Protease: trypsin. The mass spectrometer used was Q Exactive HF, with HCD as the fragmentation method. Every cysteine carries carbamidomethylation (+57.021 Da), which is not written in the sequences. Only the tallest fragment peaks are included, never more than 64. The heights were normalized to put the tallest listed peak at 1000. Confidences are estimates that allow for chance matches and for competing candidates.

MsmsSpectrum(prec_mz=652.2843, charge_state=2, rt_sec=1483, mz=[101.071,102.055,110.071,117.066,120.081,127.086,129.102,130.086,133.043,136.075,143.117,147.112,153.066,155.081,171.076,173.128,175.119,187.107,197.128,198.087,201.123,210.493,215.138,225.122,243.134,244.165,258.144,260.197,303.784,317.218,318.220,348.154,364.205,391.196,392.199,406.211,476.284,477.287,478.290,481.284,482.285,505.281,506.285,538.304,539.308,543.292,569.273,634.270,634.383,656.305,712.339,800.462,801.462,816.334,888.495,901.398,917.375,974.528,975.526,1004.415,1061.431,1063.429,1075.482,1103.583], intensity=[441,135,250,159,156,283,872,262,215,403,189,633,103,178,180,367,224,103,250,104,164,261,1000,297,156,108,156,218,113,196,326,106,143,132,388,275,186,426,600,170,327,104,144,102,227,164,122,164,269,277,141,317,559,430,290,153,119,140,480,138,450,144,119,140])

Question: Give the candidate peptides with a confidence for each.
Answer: ELGSTCSYCVK
Conf.: 99%

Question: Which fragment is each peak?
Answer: 102.055 a1 | 129.102 y1-18 | 130.086 y1-17 | 133.043 immonium C(cam) | 136.075 immonium Y | 147.112 y1 | 215.138 a2 | 225.122 b2-18 | 243.134 b2 | 258.144 int LGS | 406.211 y3 | 569.273 y4 | 656.305 y5 | 816.334 y6 | 917.375 y7 | 1004.415 y8 | 1061.431 y9

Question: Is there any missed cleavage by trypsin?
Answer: There are none.

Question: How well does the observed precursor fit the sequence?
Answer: Against the calculated m/z of 652.2865, the error is -3.4 ppm.